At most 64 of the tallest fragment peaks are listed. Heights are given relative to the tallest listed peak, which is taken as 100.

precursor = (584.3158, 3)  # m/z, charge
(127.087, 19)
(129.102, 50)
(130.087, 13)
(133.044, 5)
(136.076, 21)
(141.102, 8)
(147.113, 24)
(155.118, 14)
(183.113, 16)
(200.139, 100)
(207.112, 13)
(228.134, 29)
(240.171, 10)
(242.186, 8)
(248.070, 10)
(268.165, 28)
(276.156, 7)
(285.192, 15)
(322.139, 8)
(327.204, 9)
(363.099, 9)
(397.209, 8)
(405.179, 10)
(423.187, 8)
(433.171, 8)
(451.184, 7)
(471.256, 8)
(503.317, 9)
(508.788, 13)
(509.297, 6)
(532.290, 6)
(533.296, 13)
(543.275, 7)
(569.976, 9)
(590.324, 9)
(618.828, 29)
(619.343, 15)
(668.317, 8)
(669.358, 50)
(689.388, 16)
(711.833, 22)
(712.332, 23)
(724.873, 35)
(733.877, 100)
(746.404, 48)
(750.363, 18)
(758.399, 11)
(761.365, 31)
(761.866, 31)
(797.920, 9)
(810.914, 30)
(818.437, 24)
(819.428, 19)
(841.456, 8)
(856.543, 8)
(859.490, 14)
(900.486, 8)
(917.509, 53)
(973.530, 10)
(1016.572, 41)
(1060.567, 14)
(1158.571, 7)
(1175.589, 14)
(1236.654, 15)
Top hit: [Carbamyl]-LKETGYVVERPSTTK
ID confidence: 98%
Modified residues: carbamylation on the N-terminus | Chemical formula: C76H127N21O26 | Monoisotopic mass: 1749.9261 Da | Precursor error: -0.3 ppm | Protein: Bcl-2-associated transcription factor 1 (BCLAF1, Q9NYF8) | Species: Homo sapiens | Residues whose order the peaks leave open: P11-T14
Fragment ions:
(127.087, 19) "unknown"
(129.102, 50) "a1"
(130.087, 13) "y1-NH3"
(133.044, 5) "unknown"
(136.076, 21) "immonium Y"
(141.102, 8) "unknown"
(147.113, 24) "y1"
(155.118, 14) "unknown"
(183.113, 16) "unknown"
(200.139, 100) "unknown"
(207.112, 13) "unknown"
(228.134, 29) "unknown"
(240.171, 10) "unknown"
(242.186, 8) "unknown"
(248.070, 10) "unknown"
(268.165, 28) "b2-NH3"
(276.156, 7) "unknown"
(285.192, 15) "b2"
(322.139, 8) "internal TGY"
(327.204, 9) "unknown"
(363.099, 9) "unknown"
(397.209, 8) "b3-NH3"
(405.179, 10) "unknown"
(423.187, 8) "unknown"
(433.171, 8) "unknown"
(451.184, 7) "internal ETGY"
(471.256, 8) "unknown"
(503.317, 9) "unknown"
(508.788, 13) "y9++"
(509.297, 6) "unknown"
(532.290, 6) "y14+++"
(533.296, 13) "y5"
(543.275, 7) "unknown"
(569.976, 9) "unknown"
(590.324, 9) "y10++"
(618.828, 29) "y11++"
(619.343, 15) "unknown"
(668.317, 8) "unknown"
(669.358, 50) "y12++"
(689.388, 16) "y6"
(711.833, 22) "unknown"
(712.332, 23) "unknown"
(724.873, 35) "y13-H2O++"
(733.877, 100) "y13++"
(746.404, 48) "unknown"
(750.363, 18) "unknown"
(758.399, 11) "unknown"
(761.365, 31) "unknown"
(761.866, 31) "unknown"
(797.920, 9) "y14++"
(810.914, 30) "unknown"
(818.437, 24) "y7"
(819.428, 19) "unknown"
(841.456, 8) "unknown"
(856.543, 8) "unknown"
(859.490, 14) "unknown"
(900.486, 8) "y8-NH3"
(917.509, 53) "y8"
(973.530, 10) "unknown"
(1016.572, 41) "y9"
(1060.567, 14) "unknown"
(1158.571, 7) "unknown"
(1175.589, 14) "unknown"
(1236.654, 15) "y11"
Likely co-fragmented peptide: NIVSC[Carbamidomethyl]DSNIGADKVEK [z=3] - b2 228.13, y2 276.16, b3 327.20, y4 503.32, y7 746.40, y8 859.49, y9 973.53, y10 1060.57, y11 1175.59

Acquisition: The sample derives from Homo sapiens. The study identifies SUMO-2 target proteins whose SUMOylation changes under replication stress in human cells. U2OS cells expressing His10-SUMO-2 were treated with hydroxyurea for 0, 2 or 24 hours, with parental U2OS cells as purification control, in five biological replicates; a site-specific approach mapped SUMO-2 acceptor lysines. Conditions of this sample: strain: U2OS; treatment: untreated; time: 0 h; extract: His10-SUMO-2 conjugate purification (denaturing). Enzymatic digestion was performed using trypsin. Which fragmentation method? HCD.